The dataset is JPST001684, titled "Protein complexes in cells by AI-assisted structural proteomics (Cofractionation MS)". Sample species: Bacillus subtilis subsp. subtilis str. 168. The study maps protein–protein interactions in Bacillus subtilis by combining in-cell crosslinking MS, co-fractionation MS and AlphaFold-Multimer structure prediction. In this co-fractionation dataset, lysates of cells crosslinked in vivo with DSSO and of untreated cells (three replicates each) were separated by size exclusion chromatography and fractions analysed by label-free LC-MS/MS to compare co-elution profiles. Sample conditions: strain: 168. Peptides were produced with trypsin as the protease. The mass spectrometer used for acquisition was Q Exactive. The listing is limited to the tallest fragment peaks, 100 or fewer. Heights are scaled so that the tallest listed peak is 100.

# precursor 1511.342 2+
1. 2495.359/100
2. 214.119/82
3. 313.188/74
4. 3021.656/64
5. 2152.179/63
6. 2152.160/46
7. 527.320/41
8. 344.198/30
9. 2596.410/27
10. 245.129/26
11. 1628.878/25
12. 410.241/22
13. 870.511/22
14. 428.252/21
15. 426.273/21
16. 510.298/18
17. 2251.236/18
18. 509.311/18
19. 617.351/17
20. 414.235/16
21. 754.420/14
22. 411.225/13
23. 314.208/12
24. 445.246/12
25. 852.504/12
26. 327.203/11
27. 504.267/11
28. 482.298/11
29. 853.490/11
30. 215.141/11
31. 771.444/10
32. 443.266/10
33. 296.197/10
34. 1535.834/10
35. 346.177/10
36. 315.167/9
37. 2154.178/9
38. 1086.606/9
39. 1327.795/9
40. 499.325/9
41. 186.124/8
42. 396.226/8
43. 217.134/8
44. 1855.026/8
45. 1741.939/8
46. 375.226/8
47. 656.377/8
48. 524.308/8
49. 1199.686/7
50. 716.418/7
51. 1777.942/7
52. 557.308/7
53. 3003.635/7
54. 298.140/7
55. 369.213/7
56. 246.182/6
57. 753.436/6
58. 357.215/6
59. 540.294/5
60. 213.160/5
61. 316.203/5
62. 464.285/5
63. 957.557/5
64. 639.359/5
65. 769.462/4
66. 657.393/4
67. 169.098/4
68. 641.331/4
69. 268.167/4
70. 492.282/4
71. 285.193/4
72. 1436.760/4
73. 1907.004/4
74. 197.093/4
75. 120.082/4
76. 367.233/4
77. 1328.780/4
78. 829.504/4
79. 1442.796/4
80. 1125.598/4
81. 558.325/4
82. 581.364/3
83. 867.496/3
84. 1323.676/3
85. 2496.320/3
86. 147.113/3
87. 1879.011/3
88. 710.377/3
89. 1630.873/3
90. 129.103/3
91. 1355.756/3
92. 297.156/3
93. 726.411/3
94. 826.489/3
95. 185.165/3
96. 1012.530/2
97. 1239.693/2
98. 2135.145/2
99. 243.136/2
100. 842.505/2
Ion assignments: y1 = 147.113 | y2 = 246.182 | y3 = 375.226 | y4 = 504.267 | y5 = 617.351 | y6 = 716.418 | y7 = 829.504 | y8 = 957.557 | y9 = 1086.606 | y10 = 1199.686 | y11 = 1327.795 | y12 = 1442.796 | y14 = 1628.878 | y15 = 1741.939 | y16 = 1855.026 | y19 = 2152.179 | y20 = 2251.236 | y22 = 2495.359 | y23 = 2596.410 | b2 = 214.119 | b3 = 313.188 | b4 = 426.273 | b5 = 527.320 | b7 = 771.444 | b8 = 870.511 | y1-H2O = 129.103 | y3-H2O = 357.215 | y19-NH3 = 2135.145 | b2-NH3 = 197.093 | b5-H2O = 509.311 | b5-NH3 = 510.298 | b7-H2O = 753.436 | b7-NH3 = 754.420 | b8-H2O = 852.504 | b8-NH3 = 853.490 | a2 = 186.124 | a3 = 285.193 | a5 = 499.325 | int. PA = 169.098 | int. VL-CO = 185.165 | int. VL = 213.160 | int. LT = 215.141 | int. PF-CO = 217.134 | int. EL = 243.136 | int. PF = 245.129 | int. VPA = 268.167 | int. VLT-H2O = 296.197 | int. PAE = 298.140 | int. VLT = 314.208 | int. NVL = 327.203 | int. PFV = 344.198 | int. TPF = 346.177 | int. PAEL = 411.225 | int. NVLT = 428.252 | int. TPFV = 445.246 | int. PAELI = 524.308 | int. PFVPAE = 641.331 | Imm-F = 120.082
Leading candidate: VNVLTPFVPAELIGEDKIEQLVLEEVK
Match probability: 0.99
Other contenders: none in contention
PTMs: none
Share of listed intensity explained: 73%
Cleavages seen: 21 of 26
Protein's organism: Bacillus subtilis
Observed mass: 3020.669 Da
Order taken from the database: V1-N2, P6-F7, P9-E11, G14-E15